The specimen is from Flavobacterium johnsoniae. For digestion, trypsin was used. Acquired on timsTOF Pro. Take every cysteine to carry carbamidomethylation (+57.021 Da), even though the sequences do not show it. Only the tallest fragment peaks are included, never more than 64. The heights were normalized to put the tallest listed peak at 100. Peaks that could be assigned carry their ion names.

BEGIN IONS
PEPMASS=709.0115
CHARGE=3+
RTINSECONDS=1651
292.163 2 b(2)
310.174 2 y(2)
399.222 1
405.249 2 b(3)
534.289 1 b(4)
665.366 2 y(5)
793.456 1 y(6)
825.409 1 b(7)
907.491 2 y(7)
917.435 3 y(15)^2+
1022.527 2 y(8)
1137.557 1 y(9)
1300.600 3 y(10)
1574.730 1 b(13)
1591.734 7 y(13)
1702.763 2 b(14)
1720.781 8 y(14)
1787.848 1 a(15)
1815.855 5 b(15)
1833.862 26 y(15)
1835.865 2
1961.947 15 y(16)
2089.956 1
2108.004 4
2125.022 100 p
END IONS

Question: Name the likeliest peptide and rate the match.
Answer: YKLEGSFYDDNKNQIYK, very strong

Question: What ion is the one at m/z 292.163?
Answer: Assignment for m/z 292.163: b(2), i.e. the first 2 residues (YK), charge 1+.

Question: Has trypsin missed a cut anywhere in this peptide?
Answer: Count: 2. Location: after K2 and K12.

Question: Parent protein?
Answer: CarboxypepD_reg-like domain-containing protein (SAMN05444388_103111, A0A1M5KKC6), residues 245 to 261.

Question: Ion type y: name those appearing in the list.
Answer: y2, y5, y6, y7, y8, y9, y10, y13, y14, y15 and y16.